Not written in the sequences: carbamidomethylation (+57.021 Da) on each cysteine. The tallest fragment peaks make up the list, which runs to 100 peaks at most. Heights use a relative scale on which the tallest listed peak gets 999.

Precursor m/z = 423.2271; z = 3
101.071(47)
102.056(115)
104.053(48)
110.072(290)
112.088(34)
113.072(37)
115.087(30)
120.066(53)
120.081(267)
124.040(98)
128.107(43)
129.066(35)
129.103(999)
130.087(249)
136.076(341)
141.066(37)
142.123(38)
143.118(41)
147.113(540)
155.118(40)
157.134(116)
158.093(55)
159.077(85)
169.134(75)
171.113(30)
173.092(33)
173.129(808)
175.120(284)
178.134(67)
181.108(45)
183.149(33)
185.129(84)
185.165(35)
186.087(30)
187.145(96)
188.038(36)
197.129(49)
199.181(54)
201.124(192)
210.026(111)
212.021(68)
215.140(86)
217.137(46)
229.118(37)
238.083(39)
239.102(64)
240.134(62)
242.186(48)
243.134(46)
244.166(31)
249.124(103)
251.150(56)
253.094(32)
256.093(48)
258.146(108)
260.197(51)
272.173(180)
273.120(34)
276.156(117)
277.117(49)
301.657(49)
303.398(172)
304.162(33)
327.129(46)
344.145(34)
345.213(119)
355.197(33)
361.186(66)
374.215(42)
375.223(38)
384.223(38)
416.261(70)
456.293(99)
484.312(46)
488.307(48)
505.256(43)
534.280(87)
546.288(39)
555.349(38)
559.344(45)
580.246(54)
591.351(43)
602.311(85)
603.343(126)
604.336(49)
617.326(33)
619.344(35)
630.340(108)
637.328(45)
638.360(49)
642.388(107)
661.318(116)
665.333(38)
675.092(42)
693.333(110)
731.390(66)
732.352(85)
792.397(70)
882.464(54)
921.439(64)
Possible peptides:
  SLGQDHAALVEK (99%)
PTMs: none
Formula: C54H90N16O19
Mass error: +2.1 ppm
Explained intensity: 40%
Bonds covered: 9 of 11
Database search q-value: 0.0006
Observed mass: 1266.659 Da
Order not shown by the fragments: S1-L2, H6-A7
Ion assignments:
y1+ 147.113
y2+ 276.156
y3+ 375.223
y4+ 488.307
y5+ 559.344
y7++ 384.223
y8+ 882.464
y10++ 534.280
b2+ 201.124
b3+ 258.146
y1-H2O+ 129.103
y1-NH3+ 130.087
b3-H2O+ 240.134
a2+ 173.129
immonium Q 101.071
immonium E 102.056
immonium H 110.072

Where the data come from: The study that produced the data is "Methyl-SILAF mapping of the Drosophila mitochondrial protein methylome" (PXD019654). The sample was prepared from Drosophila melanogaster. Enzymatic digestion was performed using trypsin. Fragmentation type: HCD.